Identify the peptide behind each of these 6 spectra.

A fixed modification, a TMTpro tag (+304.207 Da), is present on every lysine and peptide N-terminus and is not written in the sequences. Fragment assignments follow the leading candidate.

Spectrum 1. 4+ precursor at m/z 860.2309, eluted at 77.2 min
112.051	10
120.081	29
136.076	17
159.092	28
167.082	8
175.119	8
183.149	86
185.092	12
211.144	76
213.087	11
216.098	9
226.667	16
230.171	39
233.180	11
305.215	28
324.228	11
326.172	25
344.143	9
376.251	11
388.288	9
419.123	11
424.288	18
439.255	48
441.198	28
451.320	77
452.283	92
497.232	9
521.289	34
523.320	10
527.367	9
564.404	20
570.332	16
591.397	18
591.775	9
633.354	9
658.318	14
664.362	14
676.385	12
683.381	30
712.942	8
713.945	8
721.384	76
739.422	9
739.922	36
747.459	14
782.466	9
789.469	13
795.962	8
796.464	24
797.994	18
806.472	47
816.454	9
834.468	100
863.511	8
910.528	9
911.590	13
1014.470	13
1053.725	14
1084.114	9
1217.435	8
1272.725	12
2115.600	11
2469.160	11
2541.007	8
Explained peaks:
| m/z | ion |
|---|---|
| 451.320 | y1 |
| 1053.725 | y4 |
| 527.367 | y4(2+) |
| 591.397 | y5(2+) |
| 712.942 | y7(2+) |
| 797.994 | y9(2+) |
| 863.511 | y10(2+) |
| 452.283 | b1 |
| 664.362 | b3 |
| 721.384 | b4 |
| 834.468 | b5 |
| 1272.725 | b9 |
| 816.454 | b5-H2O |
| 424.288 | a1 |
| 806.472 | a5 |
| 324.228 | internal IPL |
| 326.172 | internal LDP |
| 344.143 | internal IDD |
| 419.123 | internal DDMG |
| 439.255 | internal PLLD |
| 441.198 | internal DPID |
| 120.081 | immonium F |
| 305.215 | whole tag |
Putative IDs:
- FPDGIPLLDPIDDMGIQDQGLKK: 0.98
PTMs: only the fixed ones
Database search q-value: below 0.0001
Protein match: Exosome RNA helicase MTR4 (MTREX, P42285)
Residues whose order the peaks leave open: P2-D3, P6-D9, P10-D13, G15-I16, Q17-D18, G20-K22

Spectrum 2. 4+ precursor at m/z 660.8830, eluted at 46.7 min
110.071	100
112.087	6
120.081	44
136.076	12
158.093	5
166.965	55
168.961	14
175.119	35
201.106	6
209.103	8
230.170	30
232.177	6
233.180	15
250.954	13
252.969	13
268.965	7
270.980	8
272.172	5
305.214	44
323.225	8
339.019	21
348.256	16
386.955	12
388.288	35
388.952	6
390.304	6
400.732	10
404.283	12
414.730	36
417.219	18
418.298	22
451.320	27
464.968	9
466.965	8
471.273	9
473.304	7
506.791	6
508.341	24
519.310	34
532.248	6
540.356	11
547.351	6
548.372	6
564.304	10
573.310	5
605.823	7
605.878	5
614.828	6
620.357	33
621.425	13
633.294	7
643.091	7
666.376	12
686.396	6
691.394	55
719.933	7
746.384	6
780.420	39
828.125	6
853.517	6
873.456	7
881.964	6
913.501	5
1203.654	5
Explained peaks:
| m/z | ion |
|---|---|
| 175.119 | y1 |
| 418.298 | b1 |
| 540.356 | b4(2+) |
| 605.878 | b5(2+) |
| 719.933 | b7(2+) |
| 158.093 | y1-NH3 |
| 573.310 | y5-NH3 |
| 686.396 | y6-NH3 |
| 390.304 | a1 |
| 112.087 | immonium R-NH3 |
| 305.214 | whole tag |
Putative IDs:
- LKTQMLDQEELLASTRR: 0.90
PTMs: only the fixed ones
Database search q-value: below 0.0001
Protein match: Kinesin-1 heavy chain (KIF5B, P33176)
Residues whose order the peaks leave open: K2-Q4, L6-D7, Q8-R16

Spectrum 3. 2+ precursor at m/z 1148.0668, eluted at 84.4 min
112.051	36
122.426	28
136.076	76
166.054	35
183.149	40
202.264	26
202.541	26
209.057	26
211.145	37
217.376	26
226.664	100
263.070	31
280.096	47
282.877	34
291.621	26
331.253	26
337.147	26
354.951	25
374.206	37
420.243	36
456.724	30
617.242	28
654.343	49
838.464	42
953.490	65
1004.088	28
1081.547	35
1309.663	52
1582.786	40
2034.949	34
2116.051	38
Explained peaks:
| m/z | ion |
|---|---|
| 166.054 | y1 |
| 280.096 | y2 |
| 420.243 | b1 |
| 654.343 | b3 |
| 838.464 | b5 |
| 953.490 | b6 |
| 1081.547 | b7 |
| 1309.663 | b9 |
| 263.070 | y2-NH3 |
| 374.206 | internal PIY |
| 136.076 | immonium Y |
Putative IDs:
- DSFLADQLDPIYVAYNM[Oxidation]: 0.99
PTMs: oxidation on M17
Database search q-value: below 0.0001
Protein match: Disco-interacting protein 2 homolog B (DIP2B, Q9P265)
Residues whose order the peaks leave open: S2-F3, L4-A5, L8-D9, P10-Y15

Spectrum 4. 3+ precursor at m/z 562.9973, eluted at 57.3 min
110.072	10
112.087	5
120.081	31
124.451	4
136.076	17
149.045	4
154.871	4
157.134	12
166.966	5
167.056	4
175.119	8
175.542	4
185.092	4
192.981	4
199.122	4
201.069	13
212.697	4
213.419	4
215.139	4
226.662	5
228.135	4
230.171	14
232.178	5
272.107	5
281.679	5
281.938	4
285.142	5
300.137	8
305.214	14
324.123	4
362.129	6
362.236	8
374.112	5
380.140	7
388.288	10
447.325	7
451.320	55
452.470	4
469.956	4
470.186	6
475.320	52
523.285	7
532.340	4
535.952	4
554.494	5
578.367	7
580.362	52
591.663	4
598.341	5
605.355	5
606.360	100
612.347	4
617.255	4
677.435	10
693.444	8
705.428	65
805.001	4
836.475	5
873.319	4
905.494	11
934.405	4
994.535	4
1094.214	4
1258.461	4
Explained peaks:
| m/z | ion |
|---|---|
| 451.320 | y1 |
| 580.362 | y2 |
| 693.444 | y3 |
| 362.236 | b1 |
| 475.320 | b2 |
| 606.360 | b3 |
| 705.428 | b4 |
| 836.475 | b5 |
| 994.535 | b7 |
| 281.679 | y2-H2O(2+) |
| 905.494 | b6-H2O |
| 447.325 | a2 |
| 578.367 | a3 |
| 677.435 | a4 |
| 305.214 | whole tag |
Putative IDs:
- GLMVMSAIEK: 0.99
PTMs: only the fixed ones
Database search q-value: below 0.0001
Protein match: Iron-sulfur cluster transfer protein NUBPL (NUBPL, Q8TB37)
Residues whose order the peaks leave open: S6-A7

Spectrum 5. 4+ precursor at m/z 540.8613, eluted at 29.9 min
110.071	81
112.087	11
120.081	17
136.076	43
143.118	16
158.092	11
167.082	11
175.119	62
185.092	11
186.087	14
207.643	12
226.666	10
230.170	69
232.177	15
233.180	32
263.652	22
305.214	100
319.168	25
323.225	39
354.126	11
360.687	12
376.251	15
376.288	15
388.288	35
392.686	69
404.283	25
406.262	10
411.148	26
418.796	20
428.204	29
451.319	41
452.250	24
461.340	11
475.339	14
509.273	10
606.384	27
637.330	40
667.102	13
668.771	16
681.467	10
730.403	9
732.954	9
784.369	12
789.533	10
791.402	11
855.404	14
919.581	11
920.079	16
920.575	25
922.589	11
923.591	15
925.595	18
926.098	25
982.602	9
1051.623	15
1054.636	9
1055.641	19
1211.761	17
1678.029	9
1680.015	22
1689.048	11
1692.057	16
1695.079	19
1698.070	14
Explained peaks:
| m/z | ion |
|---|---|
| 451.319 | y1 |
| 1211.761 | y6 |
| 606.384 | y6(2+) |
| 404.283 | b1 |
| 418.796 | b2(2+) |
| 475.339 | b3(2+) |
| 376.288 | a1 |
| 305.214 | whole tag |
Putative IDs:
- VKLPSGSKK: 0.90
PTMs: only the fixed ones
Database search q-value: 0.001
Protein match: Large ribosomal subunit protein uL2 (RPL8, P62917)
Residues whose order the peaks leave open: P4-K8

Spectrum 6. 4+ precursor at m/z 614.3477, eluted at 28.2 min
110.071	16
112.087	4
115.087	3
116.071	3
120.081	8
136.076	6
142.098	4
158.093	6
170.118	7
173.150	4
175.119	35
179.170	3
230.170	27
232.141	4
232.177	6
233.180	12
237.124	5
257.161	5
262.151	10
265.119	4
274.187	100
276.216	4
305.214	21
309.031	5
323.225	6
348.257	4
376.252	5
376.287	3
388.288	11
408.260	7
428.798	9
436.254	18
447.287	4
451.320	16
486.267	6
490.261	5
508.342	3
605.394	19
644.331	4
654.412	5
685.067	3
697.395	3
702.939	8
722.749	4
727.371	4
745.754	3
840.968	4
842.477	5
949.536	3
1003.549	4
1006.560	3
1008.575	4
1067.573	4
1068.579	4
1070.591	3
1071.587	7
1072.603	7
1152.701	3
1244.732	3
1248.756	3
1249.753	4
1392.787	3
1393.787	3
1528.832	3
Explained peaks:
| m/z | ion |
|---|---|
| 175.119 | y1 |
| 274.187 | y2 |
| 486.267 | y4 |
| 644.331 | y6 |
| 158.093 | y1-NH3 |
| 257.161 | y2-NH3 |
| 727.371 | y7-CH4SO |
| 112.087 | immonium R-NH3 |
| 120.081 | immonium F |
| 305.214 | whole tag |
Putative IDs:
- KFAM[Oxidation]KEM[Oxidation]GTPDVR: 0.90
PTMs: oxidation on M4 and oxidation on M7
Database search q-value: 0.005
Protein match: Large ribosomal subunit protein eL31 (RPL31, P62899)
Residues whose order the peaks leave open: K1-M7, G8-T9, P10-D11

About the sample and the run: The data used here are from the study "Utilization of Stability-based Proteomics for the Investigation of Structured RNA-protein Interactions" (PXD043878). Sample origin: Homo sapiens. Sample details: strain: LNCaP; material: nuclear lysate. Protease for the digest: trypsin. Instrument: Orbitrap Exploris 480; fragmentation: HCD.